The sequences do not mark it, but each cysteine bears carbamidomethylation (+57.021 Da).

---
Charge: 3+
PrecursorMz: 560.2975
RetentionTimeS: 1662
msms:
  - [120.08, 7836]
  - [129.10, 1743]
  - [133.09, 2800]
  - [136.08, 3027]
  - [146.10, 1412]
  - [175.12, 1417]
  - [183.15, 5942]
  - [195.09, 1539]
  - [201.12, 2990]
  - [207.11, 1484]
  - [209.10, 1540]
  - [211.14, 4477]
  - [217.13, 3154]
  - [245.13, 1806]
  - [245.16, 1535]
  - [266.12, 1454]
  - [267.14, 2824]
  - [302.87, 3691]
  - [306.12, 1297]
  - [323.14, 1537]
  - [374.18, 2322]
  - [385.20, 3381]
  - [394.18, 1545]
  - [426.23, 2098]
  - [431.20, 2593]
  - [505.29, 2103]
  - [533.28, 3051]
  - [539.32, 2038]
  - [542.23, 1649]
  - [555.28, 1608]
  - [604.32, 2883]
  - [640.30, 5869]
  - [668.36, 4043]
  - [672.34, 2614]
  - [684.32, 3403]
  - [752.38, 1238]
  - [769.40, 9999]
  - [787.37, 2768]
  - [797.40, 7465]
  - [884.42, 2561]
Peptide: IPLSQEEIPLQGHAF [0.99]
Molecular formula: C77H119N19O23 | Error: -1.2 ppm | Share of listed intensity explained: 66% | Bonds covered: 8 of 14 | From protein: Methylcrotonoyl-CoA carboxylase subunit alpha, mitochondrial (Mccc1, Q99MR8) | Protein positions: 364-378 | Protein's organism: Mus musculus | Order not shown by the fragments: I1-P2, L3-Q5, L10-Q11, H13-F15
Fragment matches:
120.08  imm(F)
183.15  a2
195.09  GH internal
201.12  LS internal
209.10  HA internal
211.14  b2
266.12  GHA internal
323.14  QGH internal
374.18  y3
385.20  y7^2
394.18  QGHA internal
426.23  PLSQ internal
431.20  y4
533.28  PLQGH internal
539.32  b5
542.23  y5-NH3
555.28  PLSQE internal
604.32  PLQGHA internal
668.36  b6
672.34  y6
684.32  PLSQEE internal
769.40  y7
797.40  b7

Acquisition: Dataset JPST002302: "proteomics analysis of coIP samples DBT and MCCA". Biological source: Mus musculus. Recorded for this sample: genotype: wild type; treatment: anti-MCCA antibody pull-down. Protease: trypsin. Instrument and fragmentation method: Q Exactive, HCD.